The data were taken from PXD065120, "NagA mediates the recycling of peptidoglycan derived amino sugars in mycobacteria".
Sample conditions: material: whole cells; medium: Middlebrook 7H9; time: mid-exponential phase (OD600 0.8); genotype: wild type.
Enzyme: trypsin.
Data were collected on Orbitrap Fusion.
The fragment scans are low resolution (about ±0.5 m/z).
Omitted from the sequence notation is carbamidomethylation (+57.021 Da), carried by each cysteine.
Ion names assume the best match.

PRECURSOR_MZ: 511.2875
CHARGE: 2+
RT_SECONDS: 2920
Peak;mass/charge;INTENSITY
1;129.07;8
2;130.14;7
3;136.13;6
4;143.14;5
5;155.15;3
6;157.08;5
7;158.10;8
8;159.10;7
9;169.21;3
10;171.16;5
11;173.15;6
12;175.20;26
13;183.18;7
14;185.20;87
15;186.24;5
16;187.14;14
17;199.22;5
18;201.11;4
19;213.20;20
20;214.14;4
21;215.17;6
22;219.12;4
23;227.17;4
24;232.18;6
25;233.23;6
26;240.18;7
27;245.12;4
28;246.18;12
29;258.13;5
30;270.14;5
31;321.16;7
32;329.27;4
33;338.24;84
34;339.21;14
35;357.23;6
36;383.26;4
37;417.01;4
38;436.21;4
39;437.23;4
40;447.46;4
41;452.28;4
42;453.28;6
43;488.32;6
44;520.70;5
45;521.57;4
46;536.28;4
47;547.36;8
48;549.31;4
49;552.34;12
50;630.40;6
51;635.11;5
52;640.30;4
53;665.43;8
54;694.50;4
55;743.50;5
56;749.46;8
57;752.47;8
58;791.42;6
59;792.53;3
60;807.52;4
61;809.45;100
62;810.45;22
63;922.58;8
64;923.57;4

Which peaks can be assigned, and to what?
y1 at 175.20 | y2 at 338.24 | y3 at 453.28 | y4 at 552.34 | y5 at 665.43 | y6 at 752.47 | y7 at 809.45 | y8 at 922.58 | b2 at 213.20 | b3 at 270.14 | b4 at 357.23 | y1-NH3 at 158.10 | y3-NH3 at 436.21 | y7-H2O at 791.42 | b5-H2O at 452.28 | a2 at 185.20 | a4 at 329.27 | immonium Y at 136.13 | y7 isotope at 810.45 | y8 isotope at 923.57

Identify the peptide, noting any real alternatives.
* VIGSIVDYR, high

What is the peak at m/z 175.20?
At m/z 175.20: y1, corresponding to the last residue (R), charge 1+.

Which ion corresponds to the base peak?
The peak at m/z 809.45 is y7: the last 7 residues (GSIVDYR), charge 1+.